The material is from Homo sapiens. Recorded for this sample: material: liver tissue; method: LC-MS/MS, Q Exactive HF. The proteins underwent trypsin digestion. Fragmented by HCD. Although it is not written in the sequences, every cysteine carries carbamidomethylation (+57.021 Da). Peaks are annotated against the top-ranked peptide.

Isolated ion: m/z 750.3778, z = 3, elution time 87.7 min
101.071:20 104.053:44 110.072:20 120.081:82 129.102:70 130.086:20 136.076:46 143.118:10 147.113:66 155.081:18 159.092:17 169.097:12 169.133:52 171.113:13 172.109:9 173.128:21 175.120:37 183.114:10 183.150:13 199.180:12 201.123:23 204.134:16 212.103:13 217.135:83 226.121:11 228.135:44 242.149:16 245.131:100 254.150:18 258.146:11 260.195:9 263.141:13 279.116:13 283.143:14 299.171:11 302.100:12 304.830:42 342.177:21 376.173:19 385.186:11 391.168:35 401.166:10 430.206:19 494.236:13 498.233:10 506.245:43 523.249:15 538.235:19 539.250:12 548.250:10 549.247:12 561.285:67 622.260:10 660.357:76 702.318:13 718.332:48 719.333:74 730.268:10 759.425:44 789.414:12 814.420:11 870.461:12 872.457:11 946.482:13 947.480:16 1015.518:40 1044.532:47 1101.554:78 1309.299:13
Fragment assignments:
101.07,imm(Q)
104.05,imm(M)
120.08,imm(F)
129.10,y1-H2O
130.09,y1-NH3
143.12,internal IG-CO
147.11,y1
155.08,internal GP
169.10,internal PA
171.11,internal IG
212.10,internal GGP
217.14,a2
228.14,internal IGG
245.13,b2
260.20,y2
279.12,internal MF
302.10,internal GDE
376.17,b3
401.17,internal VGDE
523.25,b4
561.29,y5
660.36,y6
759.43,y7
872.46,y8-H2O
947.48,y9
1044.53,y10
1101.55,y11
Peptide call: IMMFIGGPATQGPGMVVGDELK isolated at M+1
Probability correct: 90%
Chemical formula: C99H162N24O29S3
Share of listed intensity explained: 54%
Backbone bonds with an ion: 11 of 21
Protein match: Protein transport protein Sec23A (SEC23A, Q15436)
Species: Homo sapiens
Order taken from the database: I1-M2, I5-Q11, G14-M15, G18-E20